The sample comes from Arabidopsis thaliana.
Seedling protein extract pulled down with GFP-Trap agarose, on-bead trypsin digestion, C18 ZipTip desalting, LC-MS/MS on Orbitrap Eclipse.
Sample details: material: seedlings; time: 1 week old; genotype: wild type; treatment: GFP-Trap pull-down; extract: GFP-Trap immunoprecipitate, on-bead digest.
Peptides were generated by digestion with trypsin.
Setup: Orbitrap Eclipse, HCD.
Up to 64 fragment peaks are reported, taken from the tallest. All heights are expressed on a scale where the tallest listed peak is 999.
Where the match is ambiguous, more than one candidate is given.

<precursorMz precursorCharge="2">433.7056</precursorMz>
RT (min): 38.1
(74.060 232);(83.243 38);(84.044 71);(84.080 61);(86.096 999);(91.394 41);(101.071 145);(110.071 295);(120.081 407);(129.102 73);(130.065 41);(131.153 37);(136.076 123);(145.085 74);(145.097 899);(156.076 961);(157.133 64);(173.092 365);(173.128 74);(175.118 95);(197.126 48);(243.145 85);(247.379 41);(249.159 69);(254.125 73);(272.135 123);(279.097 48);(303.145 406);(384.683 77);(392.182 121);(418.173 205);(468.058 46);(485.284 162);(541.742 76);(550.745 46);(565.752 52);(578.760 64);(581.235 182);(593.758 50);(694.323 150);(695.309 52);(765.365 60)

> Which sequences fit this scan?
TALYDFH, 99%

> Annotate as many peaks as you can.
imm(L/I) (86.10) | y(1) (156.08) | a(2) (145.10) | imm(F) (120.08) | y(2) (303.15) | b(2) (173.09) | imm(H) (110.07) | a(1) (74.06) | y(3) (418.17) | y(4) (581.24) | y(5) (694.32) | imm(Y) (136.08) | int LYD (392.18) | y(6) (765.37) | int YD (279.10)

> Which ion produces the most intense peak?
The ion at m/z 86.096 is imm(L/I), corresponding to the immonium ion of leucine or isoleucine.